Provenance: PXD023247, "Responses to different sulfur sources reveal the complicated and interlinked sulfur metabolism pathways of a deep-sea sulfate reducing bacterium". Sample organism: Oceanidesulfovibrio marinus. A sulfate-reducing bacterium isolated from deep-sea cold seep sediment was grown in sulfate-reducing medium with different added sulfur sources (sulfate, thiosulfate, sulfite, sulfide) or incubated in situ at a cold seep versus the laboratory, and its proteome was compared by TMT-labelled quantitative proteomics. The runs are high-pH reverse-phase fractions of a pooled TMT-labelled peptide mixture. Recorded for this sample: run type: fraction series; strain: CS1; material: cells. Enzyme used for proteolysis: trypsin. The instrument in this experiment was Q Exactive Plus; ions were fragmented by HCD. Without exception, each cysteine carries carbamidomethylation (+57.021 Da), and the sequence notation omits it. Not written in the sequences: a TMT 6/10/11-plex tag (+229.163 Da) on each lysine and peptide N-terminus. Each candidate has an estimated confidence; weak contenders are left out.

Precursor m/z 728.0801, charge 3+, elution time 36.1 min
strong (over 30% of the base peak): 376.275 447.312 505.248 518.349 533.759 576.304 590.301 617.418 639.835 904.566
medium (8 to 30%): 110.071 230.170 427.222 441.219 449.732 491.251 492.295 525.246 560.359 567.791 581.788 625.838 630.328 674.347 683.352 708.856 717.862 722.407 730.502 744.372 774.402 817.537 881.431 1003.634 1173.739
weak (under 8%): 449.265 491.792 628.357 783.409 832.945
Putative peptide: GVEDNHQGIVSSLVAAK, probability 0.99
Modifications: only the fixed ones; Monoisotopic mass: 2181.2159 Da; Cleavages seen: 13 of 16; Precursor neutral mass: 2181.218 Da
Peak identities:
- imm(H), 110.071
- tag ion, 230.170
- y1, 376.275
- b6^2, 441.219
- y2, 447.312
- b7^2, 505.248
- y3, 518.349
- b8-NH3^2, 525.246
- b8^2, 533.759
- b9-NH3^2, 581.788
- b9^2, 590.301
- y4, 617.418
- b4, 630.328
- b10^2, 639.835
- b11-H2O^2, 674.347
- b11^2, 683.352
- b12-H2O^2, 717.862
- p-NH3^3, 722.407
- y5, 730.502
- b5, 744.372
- b13-H2O^2, 774.402
- b13^2, 783.409
- y6, 817.537
- b14^2, 832.945
- b6, 881.431
- y7, 904.566
- y8, 1003.634
- y10, 1173.739